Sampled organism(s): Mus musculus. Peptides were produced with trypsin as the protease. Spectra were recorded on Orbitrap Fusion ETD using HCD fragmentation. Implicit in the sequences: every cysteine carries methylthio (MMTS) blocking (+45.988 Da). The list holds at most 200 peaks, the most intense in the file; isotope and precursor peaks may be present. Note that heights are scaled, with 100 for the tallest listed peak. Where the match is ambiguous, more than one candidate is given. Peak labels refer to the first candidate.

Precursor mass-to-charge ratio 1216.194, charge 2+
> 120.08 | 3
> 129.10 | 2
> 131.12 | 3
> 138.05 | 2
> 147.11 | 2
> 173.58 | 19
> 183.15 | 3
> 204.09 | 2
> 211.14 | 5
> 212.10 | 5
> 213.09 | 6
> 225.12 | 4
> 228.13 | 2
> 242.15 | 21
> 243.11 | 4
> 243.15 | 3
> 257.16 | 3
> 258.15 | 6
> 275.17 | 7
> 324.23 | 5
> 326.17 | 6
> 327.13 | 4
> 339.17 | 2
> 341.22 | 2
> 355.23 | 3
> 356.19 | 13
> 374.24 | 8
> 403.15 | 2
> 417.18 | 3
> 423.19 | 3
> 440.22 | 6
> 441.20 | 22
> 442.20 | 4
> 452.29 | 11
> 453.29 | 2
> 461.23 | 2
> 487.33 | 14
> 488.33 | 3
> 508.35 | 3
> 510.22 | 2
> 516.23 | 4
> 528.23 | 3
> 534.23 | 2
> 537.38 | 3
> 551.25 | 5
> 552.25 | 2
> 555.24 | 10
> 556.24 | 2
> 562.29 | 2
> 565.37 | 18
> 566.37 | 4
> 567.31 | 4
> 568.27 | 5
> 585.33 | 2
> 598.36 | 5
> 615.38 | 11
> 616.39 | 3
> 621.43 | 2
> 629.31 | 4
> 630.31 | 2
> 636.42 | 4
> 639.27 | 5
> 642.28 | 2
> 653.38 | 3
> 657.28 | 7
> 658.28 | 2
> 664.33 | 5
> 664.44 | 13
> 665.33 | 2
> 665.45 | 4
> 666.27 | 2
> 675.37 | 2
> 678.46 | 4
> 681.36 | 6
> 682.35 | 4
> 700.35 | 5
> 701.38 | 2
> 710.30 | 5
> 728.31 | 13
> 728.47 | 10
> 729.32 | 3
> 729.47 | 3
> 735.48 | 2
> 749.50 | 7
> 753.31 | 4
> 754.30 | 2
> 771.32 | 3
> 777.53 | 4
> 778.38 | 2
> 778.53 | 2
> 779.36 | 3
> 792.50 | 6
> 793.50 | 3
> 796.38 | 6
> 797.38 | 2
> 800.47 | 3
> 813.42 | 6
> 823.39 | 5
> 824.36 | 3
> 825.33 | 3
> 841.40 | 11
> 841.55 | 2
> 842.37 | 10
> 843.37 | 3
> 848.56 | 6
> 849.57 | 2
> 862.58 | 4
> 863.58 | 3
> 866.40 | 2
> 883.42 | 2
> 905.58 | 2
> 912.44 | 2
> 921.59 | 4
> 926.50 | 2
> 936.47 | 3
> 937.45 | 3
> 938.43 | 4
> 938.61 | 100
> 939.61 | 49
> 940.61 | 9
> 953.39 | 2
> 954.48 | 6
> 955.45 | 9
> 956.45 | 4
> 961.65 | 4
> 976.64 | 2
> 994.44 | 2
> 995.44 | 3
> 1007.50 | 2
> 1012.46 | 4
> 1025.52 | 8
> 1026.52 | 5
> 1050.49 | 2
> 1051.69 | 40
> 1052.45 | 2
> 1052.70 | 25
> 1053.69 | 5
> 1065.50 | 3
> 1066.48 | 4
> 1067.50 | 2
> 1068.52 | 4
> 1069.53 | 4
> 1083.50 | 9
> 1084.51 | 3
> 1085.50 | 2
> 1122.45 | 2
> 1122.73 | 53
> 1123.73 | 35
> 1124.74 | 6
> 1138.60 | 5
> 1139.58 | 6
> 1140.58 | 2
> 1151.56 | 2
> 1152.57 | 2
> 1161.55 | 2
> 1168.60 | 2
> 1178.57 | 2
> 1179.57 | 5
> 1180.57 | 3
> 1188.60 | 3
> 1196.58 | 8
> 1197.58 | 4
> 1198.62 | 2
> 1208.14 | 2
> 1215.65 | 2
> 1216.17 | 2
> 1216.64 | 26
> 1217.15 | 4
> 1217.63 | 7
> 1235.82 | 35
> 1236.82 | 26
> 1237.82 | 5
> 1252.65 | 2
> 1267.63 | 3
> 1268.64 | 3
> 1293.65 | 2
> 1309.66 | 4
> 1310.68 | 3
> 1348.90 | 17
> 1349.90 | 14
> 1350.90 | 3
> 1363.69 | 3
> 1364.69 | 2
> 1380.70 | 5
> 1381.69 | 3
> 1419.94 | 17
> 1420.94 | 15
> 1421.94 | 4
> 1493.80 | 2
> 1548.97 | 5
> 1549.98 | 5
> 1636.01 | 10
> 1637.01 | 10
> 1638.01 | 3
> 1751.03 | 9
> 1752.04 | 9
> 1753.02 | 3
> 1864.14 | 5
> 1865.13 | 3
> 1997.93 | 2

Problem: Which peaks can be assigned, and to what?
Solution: y1-H2O at 129.10, y1 at 147.11, int. LP-CO at 183.15, int. LP at 211.14, int. NP at 212.10, int. PD at 213.09, b2-NH3 at 225.12, int. VQ at 228.13, b2 at 242.15, int. QN at 243.11, b2 M+1 at 243.15, y2-H2O at 257.16, y2-NH3 at 258.15, y2 at 275.17, int. LPL at 324.23, int. PDL at 326.17, int. NPD at 327.13, b3-NH3 at 339.17, int. QLV at 341.22, int. LLQ at 355.23, b3 at 356.19, y3 at 374.24, int. DSEA at 403.15, int. NPDL at 440.22, int. PDLD at 441.20, int. PDLD M+1 at 442.20, int. PLLQ at 452.29, int. PLLQ M+1 at 453.29, y4 at 487.33, y4 M+1 at 488.33, int. PDLDS at 528.23, b5-NH3 at 551.25, int. PLLQL at 565.37, int. PLLQL M+1 at 566.37, b5 at 568.27, y5-NH3 at 598.36, y5 at 615.38, y5 M+1 at 616.39, int. PDLDSE at 657.28, int. PDLDSE M+1 at 658.28, b6-NH3 at 664.33, int. PLLQLV at 664.44, b6-NH3 M+1 at 665.33, int. PLLQLV M+1 at 665.45, b6 at 681.36, y6 at 728.47, y6 M+1 at 729.47, b7-H2O at 778.38, b7-NH3 at 779.36, b7 at 796.38, y7 at 841.55, b8-NH3 at 866.40, b8 at 883.42, y8-NH3 at 921.59, y8 at 938.61, y8 M+1 at 939.61, y8 M+2 at 940.61, b9-H2O at 994.44, b9-NH3 at 995.44, b9 at 1012.46, y9 at 1051.69, y9 M+1 at 1052.70, y9 M+2 at 1053.69, b10-H2O at 1065.50, b10-NH3 at 1066.48, b10 at 1083.50, b10 M+1 at 1084.51, b10 M+2 at 1085.50, y10 at 1122.73, y10 M+1 at 1123.73, y10 M+2 at 1124.74, b11-H2O at 1178.57, b11-NH3 at 1179.57, b11-NH3 M+1 at 1180.57, b11 at 1196.58, b11 M+1 at 1197.58, y11 at 1235.82, y11 M+1 at 1236.82, y11 M+2 at 1237.82, b12 at 1309.66, y12 at 1348.90, y12 M+1 at 1349.90, y12 M+2 at 1350.90, b13-NH3 at 1363.69, b13-NH3 M+1 at 1364.69, b13 at 1380.70, y13 at 1419.94, y13 M+1 at 1420.94, y13 M+2 at 1421.94, b14 at 1493.80, y14 at 1548.97, y14 M+1 at 1549.98, y15 at 1636.01, y15 M+1 at 1637.01, y15 M+2 at 1638.01, y16 at 1751.03, y16 M+1 at 1752.04, y17 at 1864.14, y17 M+1 at 1865.13

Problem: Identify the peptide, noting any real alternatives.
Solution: {"LQNPDLDSEALLALPLLQLVQK": 0.99}

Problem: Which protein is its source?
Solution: Fatty-acid amide hydrolase 1 (Faah, O08914), residues 64 to 85.

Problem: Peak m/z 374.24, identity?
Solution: m/z: 374.24 | Ion: y3 | Description: the last 3 residues (VQK), charge 1+

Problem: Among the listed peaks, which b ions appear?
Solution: b2, b3, b5, b6, b7, b8, b9, b10, b11, b12, b13 and b14.